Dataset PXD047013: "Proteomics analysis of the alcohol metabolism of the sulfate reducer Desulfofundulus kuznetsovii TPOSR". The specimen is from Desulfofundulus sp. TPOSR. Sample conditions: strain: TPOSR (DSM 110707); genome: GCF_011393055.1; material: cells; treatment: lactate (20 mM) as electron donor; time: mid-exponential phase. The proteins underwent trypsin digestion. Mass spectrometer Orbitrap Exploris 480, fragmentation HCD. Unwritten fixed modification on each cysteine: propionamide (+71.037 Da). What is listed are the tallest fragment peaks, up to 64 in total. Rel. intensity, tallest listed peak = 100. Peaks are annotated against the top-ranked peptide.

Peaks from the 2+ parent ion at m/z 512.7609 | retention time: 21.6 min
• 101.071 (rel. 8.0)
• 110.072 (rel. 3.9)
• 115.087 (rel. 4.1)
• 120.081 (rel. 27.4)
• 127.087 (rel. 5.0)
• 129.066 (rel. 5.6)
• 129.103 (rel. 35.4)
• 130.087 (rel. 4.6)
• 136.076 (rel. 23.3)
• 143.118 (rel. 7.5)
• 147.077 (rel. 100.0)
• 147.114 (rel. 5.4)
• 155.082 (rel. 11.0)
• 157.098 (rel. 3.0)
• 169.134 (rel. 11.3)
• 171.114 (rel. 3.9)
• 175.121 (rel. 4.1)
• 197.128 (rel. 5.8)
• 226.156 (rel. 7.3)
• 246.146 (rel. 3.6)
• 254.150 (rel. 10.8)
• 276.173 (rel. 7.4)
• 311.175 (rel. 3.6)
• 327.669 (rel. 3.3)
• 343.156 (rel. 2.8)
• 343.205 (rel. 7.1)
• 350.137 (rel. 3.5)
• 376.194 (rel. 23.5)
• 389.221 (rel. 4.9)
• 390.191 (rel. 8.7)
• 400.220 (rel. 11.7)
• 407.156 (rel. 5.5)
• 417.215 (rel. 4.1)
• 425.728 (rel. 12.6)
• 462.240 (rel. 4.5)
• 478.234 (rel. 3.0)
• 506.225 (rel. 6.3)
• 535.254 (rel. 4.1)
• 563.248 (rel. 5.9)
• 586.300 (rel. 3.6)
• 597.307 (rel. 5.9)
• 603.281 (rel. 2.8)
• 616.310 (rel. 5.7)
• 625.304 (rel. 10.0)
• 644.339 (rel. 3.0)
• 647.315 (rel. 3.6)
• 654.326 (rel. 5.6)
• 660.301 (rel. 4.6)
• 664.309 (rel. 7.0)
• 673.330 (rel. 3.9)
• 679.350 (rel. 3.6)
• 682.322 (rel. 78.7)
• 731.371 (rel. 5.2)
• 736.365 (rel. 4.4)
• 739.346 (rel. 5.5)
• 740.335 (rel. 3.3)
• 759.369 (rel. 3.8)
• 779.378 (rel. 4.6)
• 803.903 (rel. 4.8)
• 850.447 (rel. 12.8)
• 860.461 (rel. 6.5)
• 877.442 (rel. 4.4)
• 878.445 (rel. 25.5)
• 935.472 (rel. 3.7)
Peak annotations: 147.077 (y2) | 246.146 (y3) | 343.205 (y4) | 400.220 (y5) | 877.442 (y9) | 276.173 (b2) | 462.240 (b4) | 625.304 (b5) | 682.322 (b6) | 779.378 (b7) | 390.191 (b7²⁺) | 878.445 (b8) | 935.472 (b9) | 129.066 (y2-H2O) | 664.309 (b6-H2O) | 597.307 (a5) | 654.326 (a6) | 850.447 (a8) | 127.087 (internal GP-CO) | 129.103 (internal VG-CO) | 155.082 (internal GP) | 157.098 (internal VG) | 169.134 (internal PV-CO) | 197.128 (internal PV) | 254.150 (internal GPV) | 311.175 (internal GPVG) | 350.137 (internal DAY) | 407.156 (internal DAYG) | 417.215 (internal YGPV) | 478.234 (internal KDAY) | 120.081 (immonium F) | 136.076 (immonium Y)
Top candidate: FKDAYGPVGA, probability 99%
Chemical formula: C48H69N11O14 | Calculated monoisotopic mass: 1023.5025 Da | Error: +4.6 ppm | Matched intensity: 72% | Bonds covered: 8 of 9 | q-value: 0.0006 | Residues whose order the peaks leave open: D3-A4